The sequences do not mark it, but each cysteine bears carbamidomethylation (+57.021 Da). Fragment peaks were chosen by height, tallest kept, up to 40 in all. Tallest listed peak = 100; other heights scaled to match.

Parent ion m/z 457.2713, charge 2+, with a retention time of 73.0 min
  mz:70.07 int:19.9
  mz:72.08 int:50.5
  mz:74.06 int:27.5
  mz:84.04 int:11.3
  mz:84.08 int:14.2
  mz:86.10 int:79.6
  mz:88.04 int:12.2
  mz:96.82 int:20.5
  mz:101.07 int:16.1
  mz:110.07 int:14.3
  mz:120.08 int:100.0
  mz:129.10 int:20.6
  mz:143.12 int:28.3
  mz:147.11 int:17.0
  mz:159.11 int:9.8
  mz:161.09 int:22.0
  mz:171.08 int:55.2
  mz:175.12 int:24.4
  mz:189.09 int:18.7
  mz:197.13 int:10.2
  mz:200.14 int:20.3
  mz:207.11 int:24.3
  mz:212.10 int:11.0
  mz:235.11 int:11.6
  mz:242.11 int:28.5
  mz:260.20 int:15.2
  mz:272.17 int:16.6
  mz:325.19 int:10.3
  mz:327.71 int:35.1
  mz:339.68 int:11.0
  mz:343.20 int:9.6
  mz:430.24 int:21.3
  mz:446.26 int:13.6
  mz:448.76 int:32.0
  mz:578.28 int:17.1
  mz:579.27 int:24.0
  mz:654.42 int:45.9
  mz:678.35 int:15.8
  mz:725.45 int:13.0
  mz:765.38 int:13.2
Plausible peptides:
- TSAPVPTIK (very high)
PTMs: none; Elemental formula: C41H72N10O13; Calculated mass: 912.5280 Da; Backbone bonds with an ion: 4 of 8; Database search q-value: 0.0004; Order not fixed by the main ion series: T1-S2, P4-T7
Assigned peaks: 147.11 [y1]; 260.20 [y2]; 654.42 [y6]; 327.71 [y6^2]; 725.45 [y7]; 189.09 [b2]; 129.10 [y1-H2O]; 171.08 [b2-H2O]; 242.11 [b3-H2O]; 74.06 [a1]; 161.09 [a2]; 197.13 [int. PV]; 70.07 [immonium P]; 72.08 [immonium V]; 84.08 [immonium K-NH3]; 86.10 [immonium L/I]

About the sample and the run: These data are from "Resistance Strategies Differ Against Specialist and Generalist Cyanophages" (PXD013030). Digestion of the proteins employed trypsin. Instrument and fragmentation method: Q Exactive, HCD.